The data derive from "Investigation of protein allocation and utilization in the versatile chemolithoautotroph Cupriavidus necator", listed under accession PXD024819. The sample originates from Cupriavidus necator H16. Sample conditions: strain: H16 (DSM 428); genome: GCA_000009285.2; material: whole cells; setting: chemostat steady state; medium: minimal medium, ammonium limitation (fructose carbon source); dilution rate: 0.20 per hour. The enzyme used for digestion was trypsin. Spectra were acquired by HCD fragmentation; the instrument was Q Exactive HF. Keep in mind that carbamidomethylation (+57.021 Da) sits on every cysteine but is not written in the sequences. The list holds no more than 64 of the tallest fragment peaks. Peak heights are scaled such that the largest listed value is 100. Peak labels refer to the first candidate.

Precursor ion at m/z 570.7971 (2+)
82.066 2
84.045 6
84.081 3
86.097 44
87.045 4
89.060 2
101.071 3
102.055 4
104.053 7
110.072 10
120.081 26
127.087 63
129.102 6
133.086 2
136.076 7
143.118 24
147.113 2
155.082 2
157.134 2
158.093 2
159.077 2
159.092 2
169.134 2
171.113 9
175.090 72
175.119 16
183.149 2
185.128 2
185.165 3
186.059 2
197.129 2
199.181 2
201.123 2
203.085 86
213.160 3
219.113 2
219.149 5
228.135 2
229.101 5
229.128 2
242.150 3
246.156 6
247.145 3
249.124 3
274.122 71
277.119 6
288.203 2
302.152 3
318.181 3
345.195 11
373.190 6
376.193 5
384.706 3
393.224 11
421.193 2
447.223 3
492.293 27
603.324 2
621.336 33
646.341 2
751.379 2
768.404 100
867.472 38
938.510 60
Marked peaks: imm. E-H2O (84.05) | imm. E (102.06) | imm. M (104.05) | imm. F (120.08) | int. AV-CO (143.12) | y1-NH3 (158.09) | int. AV (171.11) | a2 (175.09) | y1 (175.12) | b2 (203.09) | int. FA (219.11) | int. VF-CO (219.15) | y2-NH3 (229.13) | y2 (246.16) | int. VF (247.15) | int. FE-CO (249.12) | b3 (274.12) | int. FE (277.12) | int. MAV (302.15) | int. AVF (318.18) | a4 (345.20) | b4 (373.19) | y6++ (384.71) | y3 (393.22) | int. AVFE (447.22) | y4 (492.29) | y5-H2O (603.32) | y5 (621.34) | y6-NH3 (751.38) | y6 (768.40) | y7 (867.47) | y8 (938.51)
First choice: AMAVFEVFAR [confident]
Modified residues: none
Theoretical neutral mass: 1139.5798 Da
Backbone bonds with an ion: 8 of 9
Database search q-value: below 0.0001
Protein match: IclR family transcriptional regulator (H16_B0412, Q0K463)
Location: 11-20
Organism: Cupriavidus necator
Measured neutral mass: 1139.580 Da